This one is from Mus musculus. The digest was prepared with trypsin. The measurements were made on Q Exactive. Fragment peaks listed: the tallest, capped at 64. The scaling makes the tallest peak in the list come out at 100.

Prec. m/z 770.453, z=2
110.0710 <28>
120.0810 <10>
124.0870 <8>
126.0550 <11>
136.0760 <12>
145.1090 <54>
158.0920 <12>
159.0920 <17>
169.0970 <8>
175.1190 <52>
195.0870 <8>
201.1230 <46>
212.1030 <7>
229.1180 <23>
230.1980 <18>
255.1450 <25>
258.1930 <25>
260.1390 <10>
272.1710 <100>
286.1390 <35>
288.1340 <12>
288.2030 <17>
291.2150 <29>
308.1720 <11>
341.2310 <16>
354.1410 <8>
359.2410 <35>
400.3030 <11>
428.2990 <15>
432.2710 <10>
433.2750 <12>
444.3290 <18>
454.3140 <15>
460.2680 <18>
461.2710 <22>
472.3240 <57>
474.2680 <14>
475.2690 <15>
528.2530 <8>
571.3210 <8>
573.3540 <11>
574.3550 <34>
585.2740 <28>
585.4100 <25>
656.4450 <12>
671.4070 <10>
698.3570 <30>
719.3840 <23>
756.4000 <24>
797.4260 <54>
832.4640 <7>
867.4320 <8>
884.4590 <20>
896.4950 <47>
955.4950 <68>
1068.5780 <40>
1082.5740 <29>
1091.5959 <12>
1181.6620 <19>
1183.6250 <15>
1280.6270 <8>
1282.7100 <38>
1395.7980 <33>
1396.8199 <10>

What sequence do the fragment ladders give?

With a charge of 2+, the precursor at m/z 770.453 amounts to 1538.891 Da as a neutral molecule.

y ladder, starting at 19.018 for water plus a proton, read from the C-terminus:
y1 175.1190: +156.1012 = R
y2 272.1710: +97.0520 = P
y? 571.3210: +299.1500 = a gap that could be L/I + W
y? 756.4000: +185.0790 = a gap that could be A + N, or G + Q
y? 884.4590: +128.0590 = Q
y? 955.4950: +71.0360 = A
y? 1068.5780: +113.0830 = L/I
y? 1181.6620: +113.0840 = L/I
y? 1282.7100: +101.0480 = T
Beyond the last y ion, up to the whole peptide (MH+): 257.19 = L/I with the terminal +144.10

b series, N-terminal end first, starting from the mass of a proton (1.007):
b1 258.1930: +257.1857 = L/I with the terminal +144.10
b2 359.2410: +101.0480 = T
b3 472.3240: +113.0830 = L/I
b4 585.4100: +113.0860 = L/I
b5 656.4450: +71.0350 = A

The steps fix [iTRAQ4plex]-LTLLAQ[185.0790 Da][299.1500 Da]PR, where a mass stands for residues that they leave open. Read L as L or I.

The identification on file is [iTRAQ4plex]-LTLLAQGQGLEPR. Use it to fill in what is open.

GQ weighs 185.080, for the gap of 185.0790.
GLE weighs 299.148, for the gap of 299.1500.
The peptide's calculated mass is 1538.890 Da.

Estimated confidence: confident
Marked peaks:
y1 +R 175.1190
y2 +P 272.1710
y5 +GLE 571.3210
y7 +GQ 756.4000
y8 +Q 884.4590
y9 +A 955.4950
y10 +L 1068.5780
y11 +L 1181.6620
y12 +T 1282.7100
b1 +[iTRAQ4plex]-L 258.1930
b2 +T 359.2410
b3 +L 472.3240
b4 +L 585.4100
b5 +A 656.4450
y1-NH3 158.0920
y2-NH3 255.1450
y8-NH3 867.4320
b2-H2O 341.2310
b3-H2O 454.3140
a1 230.1980
a3 444.3290
tag ion 145.1090